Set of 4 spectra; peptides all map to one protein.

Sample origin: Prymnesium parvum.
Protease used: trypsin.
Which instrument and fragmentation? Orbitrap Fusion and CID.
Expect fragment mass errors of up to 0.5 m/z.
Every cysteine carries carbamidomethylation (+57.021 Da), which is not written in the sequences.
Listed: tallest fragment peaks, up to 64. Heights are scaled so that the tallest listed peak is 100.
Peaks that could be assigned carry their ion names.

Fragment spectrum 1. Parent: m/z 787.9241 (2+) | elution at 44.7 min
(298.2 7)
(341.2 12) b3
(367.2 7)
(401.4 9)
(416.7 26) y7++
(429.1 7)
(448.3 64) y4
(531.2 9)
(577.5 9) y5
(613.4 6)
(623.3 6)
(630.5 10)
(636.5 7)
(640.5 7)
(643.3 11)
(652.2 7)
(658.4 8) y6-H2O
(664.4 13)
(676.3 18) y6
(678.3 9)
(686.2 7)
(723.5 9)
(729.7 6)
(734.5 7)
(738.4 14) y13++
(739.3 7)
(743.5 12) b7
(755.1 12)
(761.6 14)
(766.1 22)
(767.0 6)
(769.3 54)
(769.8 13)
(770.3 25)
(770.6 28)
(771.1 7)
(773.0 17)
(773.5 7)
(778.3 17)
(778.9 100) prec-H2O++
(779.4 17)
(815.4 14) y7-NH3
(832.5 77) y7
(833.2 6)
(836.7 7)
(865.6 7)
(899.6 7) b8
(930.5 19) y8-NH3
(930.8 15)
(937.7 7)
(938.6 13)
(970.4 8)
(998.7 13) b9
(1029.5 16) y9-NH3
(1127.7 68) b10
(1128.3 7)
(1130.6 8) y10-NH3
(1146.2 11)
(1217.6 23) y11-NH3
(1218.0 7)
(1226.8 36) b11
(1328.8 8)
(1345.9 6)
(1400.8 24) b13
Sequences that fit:
1) VLQSTVDRVEVSSR (99%)

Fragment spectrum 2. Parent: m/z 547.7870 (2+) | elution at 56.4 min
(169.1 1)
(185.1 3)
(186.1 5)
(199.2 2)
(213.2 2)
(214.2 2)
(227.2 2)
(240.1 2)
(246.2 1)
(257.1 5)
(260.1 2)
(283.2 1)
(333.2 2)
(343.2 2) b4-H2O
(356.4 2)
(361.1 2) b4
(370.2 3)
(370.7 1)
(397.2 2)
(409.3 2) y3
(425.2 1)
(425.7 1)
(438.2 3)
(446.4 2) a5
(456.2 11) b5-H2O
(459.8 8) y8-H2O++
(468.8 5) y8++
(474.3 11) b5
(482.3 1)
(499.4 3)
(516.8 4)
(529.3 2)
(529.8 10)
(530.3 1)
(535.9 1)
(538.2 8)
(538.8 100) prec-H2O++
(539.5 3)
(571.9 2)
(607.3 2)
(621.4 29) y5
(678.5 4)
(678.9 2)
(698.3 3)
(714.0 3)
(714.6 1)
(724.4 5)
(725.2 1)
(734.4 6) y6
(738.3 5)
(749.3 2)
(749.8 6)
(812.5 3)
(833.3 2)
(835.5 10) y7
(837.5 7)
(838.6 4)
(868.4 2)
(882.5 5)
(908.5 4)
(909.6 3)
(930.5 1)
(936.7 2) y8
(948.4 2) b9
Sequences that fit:
1) TGTTLPDYVK (99%)

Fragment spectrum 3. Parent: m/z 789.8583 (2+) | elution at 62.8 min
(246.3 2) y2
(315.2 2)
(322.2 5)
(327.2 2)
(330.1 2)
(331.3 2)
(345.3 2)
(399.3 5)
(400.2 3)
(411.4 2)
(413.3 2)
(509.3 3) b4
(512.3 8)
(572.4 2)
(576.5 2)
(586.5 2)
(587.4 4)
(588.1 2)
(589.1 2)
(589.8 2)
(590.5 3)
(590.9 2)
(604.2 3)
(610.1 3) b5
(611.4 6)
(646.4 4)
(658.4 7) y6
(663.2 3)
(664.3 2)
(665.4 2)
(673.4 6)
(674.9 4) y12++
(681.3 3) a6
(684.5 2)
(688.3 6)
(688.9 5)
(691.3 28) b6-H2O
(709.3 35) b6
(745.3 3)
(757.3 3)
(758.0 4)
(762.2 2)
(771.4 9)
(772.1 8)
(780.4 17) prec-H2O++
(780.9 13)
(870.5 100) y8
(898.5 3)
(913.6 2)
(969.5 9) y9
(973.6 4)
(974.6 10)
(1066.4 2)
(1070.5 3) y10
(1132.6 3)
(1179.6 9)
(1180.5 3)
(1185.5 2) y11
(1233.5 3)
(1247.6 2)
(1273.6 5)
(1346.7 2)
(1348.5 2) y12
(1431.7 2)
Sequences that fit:
1) TEYDTVPDPDAEVK (99%)

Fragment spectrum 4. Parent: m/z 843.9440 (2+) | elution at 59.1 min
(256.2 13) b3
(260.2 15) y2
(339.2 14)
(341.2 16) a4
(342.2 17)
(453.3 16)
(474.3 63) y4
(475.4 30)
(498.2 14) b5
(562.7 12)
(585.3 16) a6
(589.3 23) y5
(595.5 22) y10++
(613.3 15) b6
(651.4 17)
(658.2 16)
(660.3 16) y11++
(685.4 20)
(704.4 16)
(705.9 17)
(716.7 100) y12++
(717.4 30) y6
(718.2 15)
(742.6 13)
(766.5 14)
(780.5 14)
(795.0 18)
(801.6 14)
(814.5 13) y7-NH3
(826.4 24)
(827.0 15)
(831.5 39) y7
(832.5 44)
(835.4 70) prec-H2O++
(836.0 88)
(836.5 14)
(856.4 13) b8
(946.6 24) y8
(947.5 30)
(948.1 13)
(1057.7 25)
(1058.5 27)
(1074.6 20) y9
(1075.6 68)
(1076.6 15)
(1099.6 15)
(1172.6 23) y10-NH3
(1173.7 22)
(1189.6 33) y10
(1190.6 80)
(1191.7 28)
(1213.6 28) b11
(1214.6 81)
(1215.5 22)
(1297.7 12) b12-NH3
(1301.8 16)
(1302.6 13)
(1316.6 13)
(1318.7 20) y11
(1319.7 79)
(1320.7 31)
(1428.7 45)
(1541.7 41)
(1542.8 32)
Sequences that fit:
1) VGVIEDQDNKDTLLK (99%)

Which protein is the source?
Histidine kinase/HSP90-like ATPase domain-containing protein (AB1Y20_002618, A0AB34JB56).

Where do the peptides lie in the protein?
TEYDTVPDPDAEVK (312-325), VGVIEDQDNKDTLLK (505-519), TGTTLPDYVK (532-541), VLQSTVDRVEVSSR (638-651).

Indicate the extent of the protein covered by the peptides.
53 of the 814 residues, or 7%.